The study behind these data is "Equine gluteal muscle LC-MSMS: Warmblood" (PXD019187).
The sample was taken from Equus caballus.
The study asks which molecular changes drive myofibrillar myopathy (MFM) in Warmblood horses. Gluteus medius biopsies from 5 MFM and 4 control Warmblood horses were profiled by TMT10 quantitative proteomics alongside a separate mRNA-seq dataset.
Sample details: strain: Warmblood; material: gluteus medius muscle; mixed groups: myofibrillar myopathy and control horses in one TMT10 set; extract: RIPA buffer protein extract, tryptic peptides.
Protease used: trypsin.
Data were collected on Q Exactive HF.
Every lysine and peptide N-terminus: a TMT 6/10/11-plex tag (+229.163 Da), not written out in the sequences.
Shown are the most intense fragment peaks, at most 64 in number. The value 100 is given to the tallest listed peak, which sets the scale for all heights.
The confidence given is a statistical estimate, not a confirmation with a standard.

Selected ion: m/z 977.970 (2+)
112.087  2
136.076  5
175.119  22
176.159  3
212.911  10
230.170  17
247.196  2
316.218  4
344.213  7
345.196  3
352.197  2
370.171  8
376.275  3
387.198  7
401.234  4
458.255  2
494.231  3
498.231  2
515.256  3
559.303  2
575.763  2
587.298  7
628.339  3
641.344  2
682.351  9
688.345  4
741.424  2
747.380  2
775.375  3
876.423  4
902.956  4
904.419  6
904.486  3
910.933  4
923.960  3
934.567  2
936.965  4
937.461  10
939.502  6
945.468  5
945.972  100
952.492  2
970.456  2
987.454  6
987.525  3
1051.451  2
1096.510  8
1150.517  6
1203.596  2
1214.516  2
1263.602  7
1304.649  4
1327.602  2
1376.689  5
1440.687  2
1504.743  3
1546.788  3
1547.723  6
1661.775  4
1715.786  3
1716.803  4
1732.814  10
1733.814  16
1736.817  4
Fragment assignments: {"y_1": 175.12, "y_3": 387.20, "y_4": 515.26, "y_5": 628.34, "y_6": 741.42, "y_7": 904.49, "b_1": 344.21, "b_2": 401.23, "b_3": 458.26, "b_4": 587.30, "b_5": 688.35, "b_6": 775.38, "b_7": 904.42, "b_8": 1051.45, "b_9": 1214.52, "b_10": 1327.60, "b_11": 1440.69, "y_3-NH3": 370.17, "y_4-NH3": 498.23, "y_8-CH4SO": 987.53, "y_10-CH4SO": 1203.60, "y_11-CH4SO": 1304.65, "y_14-CH4SO": 1547.72, "b_8-CH4SO": 987.45, "b_9-CH4SO": 1150.52, "b_10-CH4SO": 1263.60, "b_11-CH4SO": 1376.69, "b_12-CH4SO": 1504.74, "a_1": 316.22, "a_4": 559.30, "a_6": 747.38, "a_7": 876.42, "prec-CH4SO 2+": 945.97, "imm(R-NH3)": 112.09, "imm(Y)": 136.08, "tag ion": 230.17}
Assignment: NGGETSEM[+15.9949]YLIQPDR
Est. probability: 99%
Modifications: oxidation on M8
Molecular formula: C79[13C]4H132N21[15N]O30S
Monoisotopic mass: 1953.9305 Da
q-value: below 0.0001
Source protein: Fibrinogen beta chain (FGB, F6PH38)
Residues whose order the peaks leave open: P13-D14